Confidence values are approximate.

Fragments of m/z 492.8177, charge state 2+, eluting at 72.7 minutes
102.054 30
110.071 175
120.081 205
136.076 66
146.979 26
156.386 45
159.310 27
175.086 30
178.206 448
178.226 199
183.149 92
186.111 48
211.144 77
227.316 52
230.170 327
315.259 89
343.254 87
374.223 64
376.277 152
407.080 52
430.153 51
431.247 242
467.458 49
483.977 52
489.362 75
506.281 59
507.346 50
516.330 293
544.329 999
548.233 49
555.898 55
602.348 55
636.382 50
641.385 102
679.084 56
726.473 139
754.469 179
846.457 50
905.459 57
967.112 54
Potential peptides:
1. [TMT6plex]-SGGLPLVL (very likely, 95%)
Chemical formula: C43[13C]4H82N9[15N]O12 | Bond coverage: 5 of 7 | Neutral mass: 983.621 Da | Specificity: one end was not made by the enzyme | Stretches of unproven order: S1-G2, V7-L8
Annotated peaks: {"544.329": "b4+", "230.170": "cleaved tag", "431.247": "b3+", "754.469": "b6+", "726.473": "a6+", "641.385": "b5+", "374.223": "b2+"}

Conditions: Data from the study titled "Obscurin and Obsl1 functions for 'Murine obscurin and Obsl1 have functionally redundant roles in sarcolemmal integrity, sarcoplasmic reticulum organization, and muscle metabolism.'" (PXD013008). The sample material stems from Mus musculus. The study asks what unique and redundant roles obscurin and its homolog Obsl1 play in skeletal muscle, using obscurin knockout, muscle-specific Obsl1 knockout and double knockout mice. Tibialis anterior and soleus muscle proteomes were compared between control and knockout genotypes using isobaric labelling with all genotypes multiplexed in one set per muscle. Conditions of this sample: run type: fraction series; material: tibialis anterior muscle. Digestion enzyme: trypsin. Acquisition details: instrument LTQ Orbitrap Elite, fragmentation HCD.